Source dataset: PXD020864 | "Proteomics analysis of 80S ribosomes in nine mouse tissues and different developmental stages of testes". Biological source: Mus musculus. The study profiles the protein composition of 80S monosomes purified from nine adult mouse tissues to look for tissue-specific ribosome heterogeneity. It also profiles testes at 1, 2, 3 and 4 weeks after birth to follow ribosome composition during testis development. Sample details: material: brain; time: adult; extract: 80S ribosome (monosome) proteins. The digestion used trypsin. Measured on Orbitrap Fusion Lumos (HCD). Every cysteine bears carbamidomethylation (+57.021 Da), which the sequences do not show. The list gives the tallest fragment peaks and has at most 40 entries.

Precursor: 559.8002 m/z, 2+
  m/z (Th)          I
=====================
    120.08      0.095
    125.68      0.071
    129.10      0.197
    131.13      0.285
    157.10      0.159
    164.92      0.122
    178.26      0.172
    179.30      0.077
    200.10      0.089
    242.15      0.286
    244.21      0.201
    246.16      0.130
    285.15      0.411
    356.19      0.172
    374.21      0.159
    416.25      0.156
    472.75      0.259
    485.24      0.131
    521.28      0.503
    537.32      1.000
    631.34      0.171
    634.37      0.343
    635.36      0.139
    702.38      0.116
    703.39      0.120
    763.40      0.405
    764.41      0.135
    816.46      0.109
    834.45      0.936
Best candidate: [Carbamyl]-LQAEIFQAR (good, 90%)
Modifications: carbamylation on the N-terminus
Elemental formula: C49H79N15O15
Mass error: -1.9 ppm
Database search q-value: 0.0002
Protein match: Apolipoprotein E (Apoe, P08226)
Residues: 262-270
Neutral mass: 1117.586 Da
Residues the ladder does not order: A8-R9
Explained peaks: 246.16 is y2, 374.21 is y3, 521.28 is y4, 634.37 is y5, 763.40 is y6, 834.45 is y7, 157.10 is b1, 285.15 is b2, 356.19 is b3, 485.24 is b4, 472.75 is y8-H2O 2+, 129.10 is a1, 200.10 is internal QA, 120.08 is imm(F)